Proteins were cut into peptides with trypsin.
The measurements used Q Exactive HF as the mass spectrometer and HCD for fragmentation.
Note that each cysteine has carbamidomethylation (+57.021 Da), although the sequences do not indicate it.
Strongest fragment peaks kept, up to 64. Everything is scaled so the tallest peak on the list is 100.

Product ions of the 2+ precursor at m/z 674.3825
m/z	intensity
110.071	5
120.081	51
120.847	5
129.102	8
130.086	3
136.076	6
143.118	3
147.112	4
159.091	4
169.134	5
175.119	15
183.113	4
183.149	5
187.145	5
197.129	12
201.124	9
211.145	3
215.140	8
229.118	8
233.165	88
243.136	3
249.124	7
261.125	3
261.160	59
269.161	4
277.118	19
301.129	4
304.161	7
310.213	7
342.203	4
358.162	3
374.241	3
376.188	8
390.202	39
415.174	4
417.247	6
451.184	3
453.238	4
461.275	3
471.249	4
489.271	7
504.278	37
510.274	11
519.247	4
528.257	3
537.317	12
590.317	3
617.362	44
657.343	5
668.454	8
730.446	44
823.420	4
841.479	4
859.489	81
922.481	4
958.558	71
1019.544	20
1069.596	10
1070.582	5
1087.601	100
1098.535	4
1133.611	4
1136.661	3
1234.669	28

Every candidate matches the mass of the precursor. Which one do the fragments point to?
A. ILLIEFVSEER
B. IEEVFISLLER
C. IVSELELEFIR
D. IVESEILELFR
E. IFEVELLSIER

E, i.e. IFEVELLSIER.

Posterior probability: 99%
Peak identities: 120.081 -> imm(F) | 175.119 -> y1+ | 183.113 -> internal LS-H2O | 201.124 -> internal LS | 215.140 -> internal EL-CO | 229.118 -> internal EV | 233.165 -> a2+ | 243.136 -> internal EL | 249.124 -> internal FE-CO | 261.160 -> b2+ | 277.118 -> internal FE | 304.161 -> y2+ | 342.203 -> internal VEL | 358.162 -> internal EVE | 376.188 -> internal FEV | 390.202 -> b3+ | 417.247 -> y3+ | 461.275 -> a4+ | 471.249 -> internal EVEL | 489.271 -> b4+ | 504.278 -> y4+ | 617.362 -> y5+ | 730.446 -> y6+ | 841.479 -> y7-H2O+ | 859.489 -> y7+ | 958.558 -> y8+ | 1069.596 -> y9-H2O+ | 1070.582 -> y9-NH3+ | 1087.601 -> y9+ | 1234.669 -> y10+